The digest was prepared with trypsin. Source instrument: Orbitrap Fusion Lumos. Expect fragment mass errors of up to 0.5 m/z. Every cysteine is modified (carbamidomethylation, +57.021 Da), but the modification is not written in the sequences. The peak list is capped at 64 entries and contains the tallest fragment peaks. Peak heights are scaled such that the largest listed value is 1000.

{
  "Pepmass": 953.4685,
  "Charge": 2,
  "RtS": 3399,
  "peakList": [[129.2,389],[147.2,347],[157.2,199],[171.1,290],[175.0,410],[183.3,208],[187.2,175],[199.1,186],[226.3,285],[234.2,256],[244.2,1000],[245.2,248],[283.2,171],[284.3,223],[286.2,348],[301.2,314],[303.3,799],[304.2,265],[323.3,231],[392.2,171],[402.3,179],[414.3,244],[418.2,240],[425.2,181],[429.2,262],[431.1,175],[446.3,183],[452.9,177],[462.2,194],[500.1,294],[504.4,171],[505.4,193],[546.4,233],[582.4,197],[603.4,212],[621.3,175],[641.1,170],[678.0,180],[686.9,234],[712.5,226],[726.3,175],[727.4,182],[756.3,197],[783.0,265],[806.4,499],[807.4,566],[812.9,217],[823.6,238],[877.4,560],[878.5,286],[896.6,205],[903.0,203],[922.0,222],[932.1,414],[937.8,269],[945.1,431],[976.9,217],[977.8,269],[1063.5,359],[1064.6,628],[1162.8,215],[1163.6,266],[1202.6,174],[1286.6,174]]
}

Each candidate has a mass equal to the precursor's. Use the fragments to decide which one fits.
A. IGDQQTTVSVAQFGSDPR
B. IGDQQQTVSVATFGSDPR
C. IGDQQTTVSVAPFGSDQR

Chosen: C (IGDQQTTVSVAPFGSDQR).

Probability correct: 0.99
Fragment annotation: y1-H2O (157.2), b2 (171.1), y1 (175.0), b3 (286.2), y2 (303.3), b4 (414.3), y3 (418.2), b7-NH3 (727.4), y7 (806.4), y8 (877.4), y8 iso1 (878.5), y10 (1063.5), y11 (1162.8)